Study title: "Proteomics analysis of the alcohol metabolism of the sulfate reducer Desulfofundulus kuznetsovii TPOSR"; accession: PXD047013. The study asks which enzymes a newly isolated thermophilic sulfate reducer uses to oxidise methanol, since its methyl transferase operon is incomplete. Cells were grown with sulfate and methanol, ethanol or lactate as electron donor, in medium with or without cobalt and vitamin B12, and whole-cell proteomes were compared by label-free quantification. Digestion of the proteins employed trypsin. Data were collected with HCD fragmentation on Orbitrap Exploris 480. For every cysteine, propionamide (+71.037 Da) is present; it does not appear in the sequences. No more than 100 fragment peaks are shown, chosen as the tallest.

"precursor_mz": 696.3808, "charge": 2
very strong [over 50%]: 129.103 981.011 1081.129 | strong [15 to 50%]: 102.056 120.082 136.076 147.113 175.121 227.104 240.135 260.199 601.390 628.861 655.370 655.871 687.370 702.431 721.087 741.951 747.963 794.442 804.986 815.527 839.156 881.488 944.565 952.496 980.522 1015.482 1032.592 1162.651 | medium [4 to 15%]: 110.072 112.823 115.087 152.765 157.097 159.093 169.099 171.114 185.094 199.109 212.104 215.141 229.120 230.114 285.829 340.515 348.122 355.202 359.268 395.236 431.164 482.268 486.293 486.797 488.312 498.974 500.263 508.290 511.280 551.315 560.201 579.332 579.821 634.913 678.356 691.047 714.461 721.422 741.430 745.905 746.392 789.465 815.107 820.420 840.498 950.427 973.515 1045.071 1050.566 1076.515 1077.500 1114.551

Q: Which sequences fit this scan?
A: QTAM(+15.99)ELTIEVLK
Match confidence: 99%

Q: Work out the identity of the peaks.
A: 102.06: imm(E); 129.10: y_1-18; 147.11: y_1; 212.10: b_2-18; 230.11: b_2; 260.20: y_2; 359.27: y_3; 431.16: b_4-17; 488.31: y_4; 560.20: b_5-17; 601.39: y_5; 687.37: precursor-18^2+; 702.43: y_6; 815.53: y_7; 944.57: y_8; 1015.48: b_9-18; 1114.55: b_10-18; 1162.65: y_10

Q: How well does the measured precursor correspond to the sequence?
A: m/z (calc) = 696.3762; error = +6.7 ppm.

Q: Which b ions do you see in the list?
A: b2.

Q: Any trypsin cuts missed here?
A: No.